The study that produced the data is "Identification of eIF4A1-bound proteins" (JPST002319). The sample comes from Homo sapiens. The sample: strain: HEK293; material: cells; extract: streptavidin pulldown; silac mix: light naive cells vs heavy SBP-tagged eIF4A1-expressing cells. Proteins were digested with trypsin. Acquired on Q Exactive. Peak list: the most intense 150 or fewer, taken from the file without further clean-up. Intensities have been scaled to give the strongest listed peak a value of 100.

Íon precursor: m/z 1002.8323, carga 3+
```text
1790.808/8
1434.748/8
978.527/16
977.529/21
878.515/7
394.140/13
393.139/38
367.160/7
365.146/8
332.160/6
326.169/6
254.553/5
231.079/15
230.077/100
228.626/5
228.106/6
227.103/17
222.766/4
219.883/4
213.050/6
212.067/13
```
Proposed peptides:
  DNYVPEVSALDQEIIEVDPDTK[Label:13C(6)15N(2)]EMLK[Label:13C(6)15N(2)] [0.60]
Assigned peaks: y8 977.53 | b2 230.08 | b3 393.14 | b2-H2O 212.07 | b2-NH3 213.05 | a3 365.15 | internal-PE 227.10 | internal-VPE 326.17 | internal-PE iso1 228.11 | b2 iso1 231.08 | b3 iso1 394.14 | y8 iso1 978.53